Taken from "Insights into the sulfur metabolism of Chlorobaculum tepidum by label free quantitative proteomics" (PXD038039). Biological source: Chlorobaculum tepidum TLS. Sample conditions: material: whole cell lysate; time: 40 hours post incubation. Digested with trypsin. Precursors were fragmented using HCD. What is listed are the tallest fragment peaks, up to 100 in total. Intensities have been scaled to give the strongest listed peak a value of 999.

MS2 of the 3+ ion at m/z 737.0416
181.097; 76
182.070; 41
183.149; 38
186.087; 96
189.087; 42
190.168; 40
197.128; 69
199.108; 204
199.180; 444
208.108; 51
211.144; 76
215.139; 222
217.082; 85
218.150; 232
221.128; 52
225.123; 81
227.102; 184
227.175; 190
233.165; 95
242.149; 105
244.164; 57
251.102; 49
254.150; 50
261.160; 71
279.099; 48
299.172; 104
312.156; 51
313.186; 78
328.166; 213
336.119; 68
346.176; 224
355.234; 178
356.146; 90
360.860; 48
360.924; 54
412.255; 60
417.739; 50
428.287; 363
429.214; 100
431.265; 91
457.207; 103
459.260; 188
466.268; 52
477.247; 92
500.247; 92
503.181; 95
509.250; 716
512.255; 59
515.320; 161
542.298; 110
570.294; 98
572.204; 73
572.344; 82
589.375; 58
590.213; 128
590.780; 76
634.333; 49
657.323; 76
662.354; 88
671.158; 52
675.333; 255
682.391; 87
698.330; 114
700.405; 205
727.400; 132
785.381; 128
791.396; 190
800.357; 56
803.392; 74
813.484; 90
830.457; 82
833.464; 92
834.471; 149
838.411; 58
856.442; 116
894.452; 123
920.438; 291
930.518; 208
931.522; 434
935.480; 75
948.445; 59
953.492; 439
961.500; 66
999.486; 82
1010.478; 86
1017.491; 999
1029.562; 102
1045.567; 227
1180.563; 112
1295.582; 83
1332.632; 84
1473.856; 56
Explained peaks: 199.180 -> a2; 218.150 -> y2; 227.175 -> b2; 328.166 -> internal PTF-H2O; 346.176 -> internal PTF; 355.234 -> b3; 356.146 -> internal PEE; 428.287 -> y4; 459.260 -> internal PTFI; 477.247 -> y9-CH4SO^2+; 500.247 -> y9-H2O^2+; 503.181 -> internal PEEM(+15.99); 509.250 -> y9^2+; 515.320 -> y5; 590.213 -> internal PEEM(+15.99)S; 590.780 -> y10^2+; 662.354 -> y6; 675.333 -> internal PTFITD; 682.391 -> b6-H2O; 700.405 -> b6; 727.400 -> y7-CH4SO; 791.396 -> y7; 813.484 -> b7; 856.442 -> y8-CH4SO; 920.438 -> y8; 953.492 -> y9-CH4SO; 999.486 -> y9-H2O; 1017.491 -> y9; 1029.562 -> b9; 1180.563 -> y10; 1295.582 -> y11; 1332.632 -> y12-CH4SO
Proposed peptide: LIQPTFITDYPEEM(+15.99)SPLAK
Confidence: near certain
Modified residues: oxidation on M14 | Formula: C101H157N21O32S | Theoretical neutral mass: 2208.1024 Da | Mass error: +0.2 ppm | Matched intensity: 56% | Bond coverage: 13 of 18 | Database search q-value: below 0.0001 | From protein: Lysine--tRNA ligase (lysS, Q8KCM7) | Position in protein: 391-409 | Protein's organism: Chlorobaculum tepidum | Precursor neutral mass: 2208.103 Da | Residues whose order the peaks leave open: P4-F6, P16-L17, A18-K19